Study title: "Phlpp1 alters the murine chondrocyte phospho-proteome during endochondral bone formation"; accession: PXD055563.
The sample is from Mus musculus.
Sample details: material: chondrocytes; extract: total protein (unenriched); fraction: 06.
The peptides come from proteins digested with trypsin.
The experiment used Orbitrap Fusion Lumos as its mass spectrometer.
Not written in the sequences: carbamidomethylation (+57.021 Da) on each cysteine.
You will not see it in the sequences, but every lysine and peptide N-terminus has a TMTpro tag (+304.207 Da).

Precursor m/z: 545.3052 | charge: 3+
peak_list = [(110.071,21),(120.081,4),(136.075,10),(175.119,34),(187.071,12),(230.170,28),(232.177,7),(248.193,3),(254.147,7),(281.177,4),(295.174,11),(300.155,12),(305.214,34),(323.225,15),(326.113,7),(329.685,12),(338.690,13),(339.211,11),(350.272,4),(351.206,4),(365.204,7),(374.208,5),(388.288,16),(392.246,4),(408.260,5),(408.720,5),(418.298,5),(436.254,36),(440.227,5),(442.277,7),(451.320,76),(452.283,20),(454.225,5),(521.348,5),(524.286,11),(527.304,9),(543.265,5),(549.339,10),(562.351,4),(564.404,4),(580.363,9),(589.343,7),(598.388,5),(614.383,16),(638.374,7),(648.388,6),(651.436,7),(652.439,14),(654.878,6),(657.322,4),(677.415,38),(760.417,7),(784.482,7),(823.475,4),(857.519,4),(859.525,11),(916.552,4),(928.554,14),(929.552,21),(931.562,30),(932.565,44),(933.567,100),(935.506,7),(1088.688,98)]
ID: FHSACLYK
P(correct): 0.99
Lower-ranked matches: nothing close
Molecular formula: C63[13C]14H118N14[15N]4O18S
Mass error: -0.3 ppm
Protein match: E3 ubiquitin-protein ligase listerin (Ltn1, Q6A009)
Taxon: Mus musculus
Residues whose order the peaks leave open: none
Ion assignments: 110.071 H immonium, 120.081 F immonium, 136.075 Y immonium, 295.174 b2^2, 305.214 whole tag, 329.685 b3-18^2, 338.690 b3^2, 365.204 b4-18^2, 374.208 b4^2, 451.320 y1, 452.283 b1, 454.225 b5^2, 589.343 b2, 614.383 y2